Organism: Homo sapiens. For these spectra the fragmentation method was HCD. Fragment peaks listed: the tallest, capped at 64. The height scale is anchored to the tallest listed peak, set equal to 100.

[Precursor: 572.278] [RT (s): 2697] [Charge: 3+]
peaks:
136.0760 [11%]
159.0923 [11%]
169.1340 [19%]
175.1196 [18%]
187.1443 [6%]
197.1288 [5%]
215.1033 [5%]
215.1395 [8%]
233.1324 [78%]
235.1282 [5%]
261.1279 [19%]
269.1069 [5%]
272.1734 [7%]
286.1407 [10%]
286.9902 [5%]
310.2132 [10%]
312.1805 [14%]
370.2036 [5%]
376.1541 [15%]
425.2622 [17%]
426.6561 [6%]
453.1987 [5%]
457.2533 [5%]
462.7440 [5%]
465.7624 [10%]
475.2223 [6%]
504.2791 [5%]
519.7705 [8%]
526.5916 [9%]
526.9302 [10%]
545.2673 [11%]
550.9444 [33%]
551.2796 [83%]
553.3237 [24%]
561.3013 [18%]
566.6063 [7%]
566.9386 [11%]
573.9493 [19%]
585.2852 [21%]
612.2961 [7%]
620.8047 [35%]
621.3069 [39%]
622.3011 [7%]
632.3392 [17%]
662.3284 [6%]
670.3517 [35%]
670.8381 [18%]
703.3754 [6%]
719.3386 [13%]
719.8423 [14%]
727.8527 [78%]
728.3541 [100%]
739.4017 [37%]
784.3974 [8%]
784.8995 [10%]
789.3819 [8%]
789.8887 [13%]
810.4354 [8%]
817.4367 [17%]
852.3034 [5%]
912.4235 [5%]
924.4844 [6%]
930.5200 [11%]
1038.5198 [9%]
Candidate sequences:
- M(ox)IDVAMNNAWQLHR: near certain
Elemental formula: C73H115N23O21S2; Calculated monoisotopic mass: 1713.8079 Da; Explained intensity: 63%; Cleavages seen: 13 of 13
Assigned peaks: imm. W = 159.0923, y1 = 175.1196, b2-CH4SO = 197.1288, DV internal = 215.1033, a2 = 233.1324, b2 = 261.1279, DVA internal = 286.1407, y2 = 312.1805, y5²⁺ = 370.2036, b3 = 376.1541, y3 = 425.2622, y7²⁺ = 462.7440, b4 = 475.2223, y8²⁺ = 519.7705, precursor-CH4SO³⁺ = 550.9444, y4 = 553.3237, precursor-NH3³⁺ = 566.6063, precursor-NH3³⁺ 13C = 566.9386, y9²⁺ = 585.2852, y10-NH3²⁺ = 612.2961, y10²⁺ = 620.8047, y10²⁺ 13C = 621.3069, y12-NH3²⁺ = 719.3386, y12-NH3²⁺ 13C = 719.8423, y12²⁺ = 727.8527, y12²⁺ 13C = 728.3541, y5 = 739.4017, y13²⁺ = 784.3974, y13²⁺ 13C = 784.8995, y6 = 810.4354, b9-CH4SO = 912.4235, y7 = 924.4844, y8 = 1038.5198